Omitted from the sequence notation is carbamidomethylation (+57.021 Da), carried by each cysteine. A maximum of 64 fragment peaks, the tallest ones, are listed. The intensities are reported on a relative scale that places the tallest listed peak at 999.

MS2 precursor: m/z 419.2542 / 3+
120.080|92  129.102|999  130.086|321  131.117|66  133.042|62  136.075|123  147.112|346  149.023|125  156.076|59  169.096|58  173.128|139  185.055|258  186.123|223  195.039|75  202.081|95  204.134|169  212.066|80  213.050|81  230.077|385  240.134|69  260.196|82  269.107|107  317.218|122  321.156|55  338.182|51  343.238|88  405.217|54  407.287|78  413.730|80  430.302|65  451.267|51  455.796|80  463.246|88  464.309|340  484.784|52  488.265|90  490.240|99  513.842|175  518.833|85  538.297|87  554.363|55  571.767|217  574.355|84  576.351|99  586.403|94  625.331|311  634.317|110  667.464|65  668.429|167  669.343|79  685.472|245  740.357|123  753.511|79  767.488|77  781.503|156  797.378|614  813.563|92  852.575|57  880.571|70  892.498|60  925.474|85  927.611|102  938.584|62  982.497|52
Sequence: DNVNKVRVAIK [0.99]
PTMs: none
Elemental formula: C54H98N18O16
Monoisotopic mass: 1254.7408 Da
Error: -0.0 ppm
Intensity explained: 44%
Cleavages seen: 8 of 10
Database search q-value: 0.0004
Organism: Homo sapiens
Order taken from the database: D1-N2, V8-A9
Assignments:
120.080|92 [unassigned]  129.102|999 [y1-18]  130.086|321 [y1-17]  131.117|66 [unassigned]  133.042|62 [unassigned]  136.075|123 [unassigned]  147.112|346 [y1]  149.023|125 [unassigned]  156.076|59 [unassigned]  169.096|58 [unassigned]  173.128|139 [unassigned]  185.055|258 [unassigned]  186.123|223 [unassigned]  195.039|75 [unassigned]  202.081|95 [a2]  204.134|169 [unassigned]  212.066|80 [b2-18]  213.050|81 [b2-17]  230.077|385 [b2]  240.134|69 [unassigned]  260.196|82 [y2]  269.107|107 [unassigned]  317.218|122 [unassigned]  321.156|55 [unassigned]  338.182|51 [unassigned]  343.238|88 [y6^2]  405.217|54 [b7-17^2]  407.287|78 [y7^2]  413.730|80 [b7^2]  430.302|65 [y4]  451.267|51 [unassigned]  455.796|80 [y8-17^2]  463.246|88 [unassigned]  464.309|340 [y8^2]  484.784|52 [unassigned]  488.265|90 [unassigned]  490.240|99 [unassigned]  513.842|175 [y9^2]  518.833|85 [unassigned]  538.297|87 [unassigned]  554.363|55 [unassigned]  571.767|217 [unassigned]  574.355|84 [unassigned]  576.351|99 [unassigned]  586.403|94 [y5]  625.331|311 [unassigned]  634.317|110 [unassigned]  667.464|65 [unassigned]  668.429|167 [unassigned]  669.343|79 [unassigned]  685.472|245 [y6]  740.357|123 [unassigned]  753.511|79 [unassigned]  767.488|77 [unassigned]  781.503|156 [unassigned]  797.378|614 [unassigned]  813.563|92 [y7]  852.575|57 [unassigned]  880.571|70 [unassigned]  892.498|60 [unassigned]  925.474|85 [unassigned]  927.611|102 [y8]  938.584|62 [unassigned]  982.497|52 [unassigned]

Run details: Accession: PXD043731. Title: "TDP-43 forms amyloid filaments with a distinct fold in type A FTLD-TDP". This sample is of Homo sapiens origin. Digest: chymotrypsin. The fragmentation method was HCD, and the measurements were made on Orbitrap Eclipse.